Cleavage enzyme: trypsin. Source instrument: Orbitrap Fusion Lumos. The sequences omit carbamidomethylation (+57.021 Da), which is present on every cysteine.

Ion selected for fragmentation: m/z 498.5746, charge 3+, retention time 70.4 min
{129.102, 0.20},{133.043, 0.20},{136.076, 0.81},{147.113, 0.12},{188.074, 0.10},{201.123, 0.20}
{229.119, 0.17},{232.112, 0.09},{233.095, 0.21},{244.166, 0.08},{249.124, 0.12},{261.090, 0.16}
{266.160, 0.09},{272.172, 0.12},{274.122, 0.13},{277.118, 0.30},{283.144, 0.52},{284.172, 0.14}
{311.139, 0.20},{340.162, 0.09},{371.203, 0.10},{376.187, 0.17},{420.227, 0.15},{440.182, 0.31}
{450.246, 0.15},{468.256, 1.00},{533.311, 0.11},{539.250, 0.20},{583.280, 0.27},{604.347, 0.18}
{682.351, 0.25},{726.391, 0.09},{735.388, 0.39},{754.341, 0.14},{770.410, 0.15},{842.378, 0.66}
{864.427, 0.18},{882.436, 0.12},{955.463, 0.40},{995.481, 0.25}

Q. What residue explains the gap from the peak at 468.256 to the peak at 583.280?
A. Peak-to-peak difference 115.024; matches aspartate (D), residue mass 115.027.

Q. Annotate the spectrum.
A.
y4 468.256
immonium Y 136.076
y7 842.378
a2 283.144
y8 955.463
b3 440.182
internal-FE 277.118
y5 583.280
y6 682.351
b2 311.139
immonium C(cam) 133.043
y1-18 129.102
b4 539.250
internal-EV-28 201.123
internal-EV 229.119
internal-FEV 376.187
y4-18 450.246
y2 284.172
internal-IC 274.122
internal-FE-28 249.124
y1 147.113
y3 371.203
y2-18 266.160

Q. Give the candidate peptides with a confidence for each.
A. YFEVICVDPSHK
ID confidence: 0.99

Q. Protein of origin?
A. Ribosomal protein L15 (g.12800, A0A1B6G6Y0, Cuerna arida), residues 129 to 140; it is shared, with other genes numbering 1.